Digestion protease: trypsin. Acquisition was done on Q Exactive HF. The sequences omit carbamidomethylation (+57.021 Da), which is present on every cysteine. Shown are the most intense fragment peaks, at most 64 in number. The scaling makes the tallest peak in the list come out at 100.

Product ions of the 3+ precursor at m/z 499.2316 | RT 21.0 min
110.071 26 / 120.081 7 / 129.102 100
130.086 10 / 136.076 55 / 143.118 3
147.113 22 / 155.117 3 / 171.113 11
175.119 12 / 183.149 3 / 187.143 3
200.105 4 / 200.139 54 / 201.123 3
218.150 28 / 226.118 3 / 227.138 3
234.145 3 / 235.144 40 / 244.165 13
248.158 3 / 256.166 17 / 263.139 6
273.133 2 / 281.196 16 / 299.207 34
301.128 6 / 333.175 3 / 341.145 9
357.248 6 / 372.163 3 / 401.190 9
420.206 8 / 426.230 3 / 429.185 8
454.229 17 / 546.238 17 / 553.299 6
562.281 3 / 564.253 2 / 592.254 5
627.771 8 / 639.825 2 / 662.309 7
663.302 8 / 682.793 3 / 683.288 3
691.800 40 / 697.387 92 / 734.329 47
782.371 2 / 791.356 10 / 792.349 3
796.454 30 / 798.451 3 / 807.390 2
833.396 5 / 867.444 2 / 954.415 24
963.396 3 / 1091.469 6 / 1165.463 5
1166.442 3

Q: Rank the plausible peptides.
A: LGAYHYENQSDAK [near certain]

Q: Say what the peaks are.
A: 129.102: y1-H2O, 136.076: imm Y, 200.139: y2-H2O, 691.800: y12 2+, 218.150: y2, 110.071: imm H, 954.415: y8, 147.113: y1, 546.238: y9 2+, 171.113: b2, 130.086: y1-NH3, 791.356: y7, 627.771: y10 2+, 420.206: y4, 429.185: internal GAYH, 662.309: y6, 1091.469: y9, 333.175: y3, 683.288: y12-NH3 2+, 201.123: y2-NH3, 143.118: a2, 682.793: y12-H2O 2+

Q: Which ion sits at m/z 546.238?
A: m/z 546.238 = y9 2+; the last 9 residues (HYENQSDAK), charge 2+.

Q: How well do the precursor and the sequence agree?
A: Expected m/z 499.2319; deviation -0.6 ppm.